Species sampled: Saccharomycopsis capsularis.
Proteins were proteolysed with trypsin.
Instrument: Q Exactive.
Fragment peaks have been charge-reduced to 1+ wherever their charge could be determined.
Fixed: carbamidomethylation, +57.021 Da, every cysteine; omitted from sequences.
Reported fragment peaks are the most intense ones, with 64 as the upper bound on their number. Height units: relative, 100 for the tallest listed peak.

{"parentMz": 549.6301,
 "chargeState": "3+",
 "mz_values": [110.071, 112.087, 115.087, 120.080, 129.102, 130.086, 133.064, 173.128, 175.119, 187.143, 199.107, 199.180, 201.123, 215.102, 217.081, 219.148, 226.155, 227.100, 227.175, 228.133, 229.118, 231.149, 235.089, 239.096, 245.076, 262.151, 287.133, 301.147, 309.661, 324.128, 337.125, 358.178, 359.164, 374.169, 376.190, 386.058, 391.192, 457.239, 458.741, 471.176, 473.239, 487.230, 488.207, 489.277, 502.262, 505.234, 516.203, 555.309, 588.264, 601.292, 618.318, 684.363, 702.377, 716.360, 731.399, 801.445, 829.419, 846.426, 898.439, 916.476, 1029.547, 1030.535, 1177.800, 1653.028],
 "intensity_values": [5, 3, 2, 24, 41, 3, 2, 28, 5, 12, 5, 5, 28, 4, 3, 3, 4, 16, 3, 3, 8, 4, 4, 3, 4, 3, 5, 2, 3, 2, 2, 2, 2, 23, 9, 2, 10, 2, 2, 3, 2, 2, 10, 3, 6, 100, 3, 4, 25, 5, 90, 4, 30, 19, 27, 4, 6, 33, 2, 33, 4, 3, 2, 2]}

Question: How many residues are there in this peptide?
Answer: Number of residues: 14.

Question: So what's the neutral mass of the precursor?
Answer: From (m/z − 1.00728) × 3 we get 1645.868 Da.

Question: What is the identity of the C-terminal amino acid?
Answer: That is glutamate (E).

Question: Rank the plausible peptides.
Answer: SLKPEFVDIINSRE - confident, 99%

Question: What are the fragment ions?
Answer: R-NH3 immonium = 112.087, F immonium = 120.080, a2 = 173.128, int. PE-CO = 199.107, int. II-CO = 199.180, b2 = 201.123, int. VD = 215.102, int. KP = 226.155, int. PE = 227.100, int. II = 227.175, int. IN = 228.133, int. DI = 229.118, y2-NH3 = 287.133, y5-NH3++ = 301.147, y5++ = 309.661, int. NSR = 358.178, y3-NH3 = 374.169, y3 = 391.192, b8++ = 458.741, int. PEFV = 473.239, y4-H2O = 487.230, y4-NH3 = 488.207, int. KPEF = 502.262, y4 = 505.234, b5 = 555.309, int. PEFVD = 588.264, y5-NH3 = 601.292, y5 = 618.318, b6-H2O = 684.363, b6 = 702.377, y6 = 731.399, b7 = 801.445, y7 = 846.426, b8 = 916.476, b9 = 1029.547

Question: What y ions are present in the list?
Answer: y3, y4, y5, y6 and y7.